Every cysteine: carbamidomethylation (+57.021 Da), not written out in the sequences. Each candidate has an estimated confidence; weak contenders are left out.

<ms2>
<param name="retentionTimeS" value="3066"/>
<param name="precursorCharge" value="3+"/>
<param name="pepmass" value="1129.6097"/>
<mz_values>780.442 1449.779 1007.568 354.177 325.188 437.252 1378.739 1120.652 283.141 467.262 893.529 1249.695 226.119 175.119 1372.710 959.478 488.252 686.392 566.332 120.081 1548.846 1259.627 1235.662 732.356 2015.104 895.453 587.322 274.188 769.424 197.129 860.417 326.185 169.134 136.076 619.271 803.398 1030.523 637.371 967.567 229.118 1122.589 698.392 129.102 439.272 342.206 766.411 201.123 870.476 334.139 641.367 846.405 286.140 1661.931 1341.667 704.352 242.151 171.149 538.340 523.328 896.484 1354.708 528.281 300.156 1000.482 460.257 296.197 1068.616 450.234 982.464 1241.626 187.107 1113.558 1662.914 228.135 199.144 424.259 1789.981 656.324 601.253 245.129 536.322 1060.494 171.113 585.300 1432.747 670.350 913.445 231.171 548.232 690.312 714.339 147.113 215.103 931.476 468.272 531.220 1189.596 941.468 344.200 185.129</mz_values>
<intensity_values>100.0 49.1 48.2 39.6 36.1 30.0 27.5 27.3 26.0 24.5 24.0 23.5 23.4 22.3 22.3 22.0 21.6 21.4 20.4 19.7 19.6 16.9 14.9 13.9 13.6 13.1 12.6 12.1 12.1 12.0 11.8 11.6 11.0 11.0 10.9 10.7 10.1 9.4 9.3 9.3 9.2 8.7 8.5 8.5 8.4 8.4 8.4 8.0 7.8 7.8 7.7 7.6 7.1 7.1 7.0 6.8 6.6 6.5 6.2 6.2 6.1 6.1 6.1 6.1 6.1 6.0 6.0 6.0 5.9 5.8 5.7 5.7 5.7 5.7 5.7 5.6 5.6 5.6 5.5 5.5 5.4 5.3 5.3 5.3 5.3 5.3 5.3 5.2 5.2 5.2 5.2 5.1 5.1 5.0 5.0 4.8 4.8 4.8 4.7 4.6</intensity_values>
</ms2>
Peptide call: FGQ[Deamidated]VDAIAGVATGAIPQGALVAEELNLPFVYVR
P(correct): 0.95
Molecular formula: C156H244N38O46; Calculated monoisotopic mass: 3385.7922 Da; Precursor mass error: +4.4 ppm; Share of listed intensity explained: 69%; Backbone bonds with an ion: 24 of 32; Measured neutral mass: 3385.807 Da
Marked peaks: imm F 120.081, imm Y 136.076, VA internal 171.113, y1 175.119, AI internal 185.129, VD-28 internal 187.107, Q[Deamidated]V-28 internal 201.123, VD internal 215.103, PQ internal 226.119, LN internal 228.135, Q[Deamidated]V internal 229.118, IAG internal 242.151, PF internal 245.129, y2 274.188, PQG internal 283.141, GQ[Deamidated]V internal 286.140, DAI internal 300.156, NLP internal 325.188, b3 334.139, PFV internal 344.200, PQGA internal 354.177, y3 437.252, PQGAL internal 467.262, y4 536.322, b5 548.232, PQGALV internal 566.332, b6 619.271, b7-18 714.339, b7 732.356, y13-17(2+) 766.411, y6 780.442, b8 803.398, b9 860.417, y7 893.529, b10-18 941.468, b10 959.478, y8 1007.568, b11 1030.523, b12-18 1113.558, y9 1120.652, b14-18 1241.626, y10 1249.695, b14 1259.627, b15-18 1354.708, b15 1372.710, y11 1378.739, y12-17 1432.747, y12 1449.779, y13 1548.846, y14 1661.931, y16 1789.981, y18 2015.104

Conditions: Peptides were generated by digestion with trypsin. Recorded with HCD fragmentation (instrument: Q Exactive HF).